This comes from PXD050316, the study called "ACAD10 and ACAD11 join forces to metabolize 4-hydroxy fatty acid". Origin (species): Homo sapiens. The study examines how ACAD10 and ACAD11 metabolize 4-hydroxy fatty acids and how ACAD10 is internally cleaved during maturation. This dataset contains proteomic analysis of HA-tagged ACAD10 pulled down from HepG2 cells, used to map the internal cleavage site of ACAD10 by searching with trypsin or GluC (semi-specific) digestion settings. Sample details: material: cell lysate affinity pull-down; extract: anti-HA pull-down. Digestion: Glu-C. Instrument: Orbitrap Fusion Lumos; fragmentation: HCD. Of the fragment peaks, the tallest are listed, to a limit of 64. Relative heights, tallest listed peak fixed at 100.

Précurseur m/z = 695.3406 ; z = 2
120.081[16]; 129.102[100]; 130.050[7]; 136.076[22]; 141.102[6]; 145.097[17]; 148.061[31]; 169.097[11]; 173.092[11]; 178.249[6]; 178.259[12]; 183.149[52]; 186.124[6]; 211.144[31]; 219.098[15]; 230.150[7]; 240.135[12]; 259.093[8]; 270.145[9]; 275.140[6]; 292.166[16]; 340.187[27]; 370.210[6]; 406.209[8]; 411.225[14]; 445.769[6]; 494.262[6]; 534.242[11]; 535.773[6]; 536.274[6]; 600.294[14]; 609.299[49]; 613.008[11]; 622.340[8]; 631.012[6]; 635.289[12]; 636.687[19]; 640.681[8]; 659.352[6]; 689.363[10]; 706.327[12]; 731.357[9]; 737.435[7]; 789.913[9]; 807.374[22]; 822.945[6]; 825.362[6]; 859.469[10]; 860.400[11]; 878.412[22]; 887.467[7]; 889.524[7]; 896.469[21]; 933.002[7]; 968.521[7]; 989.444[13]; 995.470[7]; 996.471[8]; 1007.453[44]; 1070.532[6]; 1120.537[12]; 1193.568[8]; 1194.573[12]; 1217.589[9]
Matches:
1) TAPIEATATKEEE (99%)
Modifications: none
Elemental formula: C58H96N14O25
Precursor mass error: -0.3 ppm
Share of listed intensity explained: 39%
Neutral mass: 1388.667 Da
Fragment assignments: 609.299 -> y11^2+, 1007.453 -> y9, 148.061 -> y1, 340.187 -> int. PIE, 807.374 -> y7, 878.412 -> y8, 145.097 -> a2, 411.225 -> int. APIE, 600.294 -> y11-H2O^2+, 989.444 -> y9-H2O, 706.327 -> y6, 635.289 -> y5, 1120.537 -> y10, 534.242 -> y4, 173.092 -> b2, 860.400 -> y8-H2O, 1217.589 -> y11, 270.145 -> b3, 259.093 -> y2-H2O, 130.050 -> y1-H2O, 494.262 -> b5-H2O